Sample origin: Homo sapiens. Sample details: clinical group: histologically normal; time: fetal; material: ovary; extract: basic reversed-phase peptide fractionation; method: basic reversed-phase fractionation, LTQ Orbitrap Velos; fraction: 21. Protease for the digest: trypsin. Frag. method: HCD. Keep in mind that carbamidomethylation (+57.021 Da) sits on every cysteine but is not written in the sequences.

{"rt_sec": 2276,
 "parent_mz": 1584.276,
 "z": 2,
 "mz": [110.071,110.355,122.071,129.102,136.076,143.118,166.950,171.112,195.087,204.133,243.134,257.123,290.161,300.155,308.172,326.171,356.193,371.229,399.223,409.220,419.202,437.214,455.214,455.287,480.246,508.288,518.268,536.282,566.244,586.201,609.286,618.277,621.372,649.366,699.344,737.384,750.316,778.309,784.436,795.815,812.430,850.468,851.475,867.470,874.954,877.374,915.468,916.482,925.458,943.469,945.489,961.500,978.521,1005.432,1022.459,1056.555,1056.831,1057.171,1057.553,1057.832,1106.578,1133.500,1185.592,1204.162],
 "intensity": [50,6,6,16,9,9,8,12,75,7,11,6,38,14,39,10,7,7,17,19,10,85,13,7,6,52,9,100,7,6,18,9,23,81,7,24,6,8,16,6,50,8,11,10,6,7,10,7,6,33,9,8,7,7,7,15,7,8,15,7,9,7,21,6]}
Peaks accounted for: y2 204.133, y4 480.246, y5 609.286, y6 737.384, y7 850.468, y8 978.521, y9 1106.578, b2 195.087, b3 308.172, b4 437.214, b5 536.282, b6 649.366, b7 812.430, b8 943.469, b9 1056.555, b10 1185.592, y1-18 129.102, y8-17 961.500, b3-18 290.161, b4-18 419.202, b5-18 518.268, b8-18 925.458, a4 409.220, a5 508.288, a6 621.372, a7 784.436, GL-28 internal 143.118, GL internal 171.112, LE internal 243.134, QQ internal 257.123, GLE internal 300.155, PID internal 326.171, VQQ internal 356.193, LKE internal 371.229, GLEV internal 399.223, EPID internal 455.214, LEVI internal 455.287, PIDEY internal 618.277, PIDEYC internal 778.309, imm H 110.071, imm Y 136.076, b9+i 1057.553
Ranked matches:
- HGLEVIYMIEPIDEYCVQQLKEFEGK (99%)
PTMs: only the fixed ones | Elemental formula: C143H219N33O44S2 | From protein: Heat shock protein HSP 90-alpha (HSP90AA1, P07900) | Observed mass: 3166.537 Da | Order not fixed by the main ion series: H1-G2, P11-V17, F23-E24, G25-K26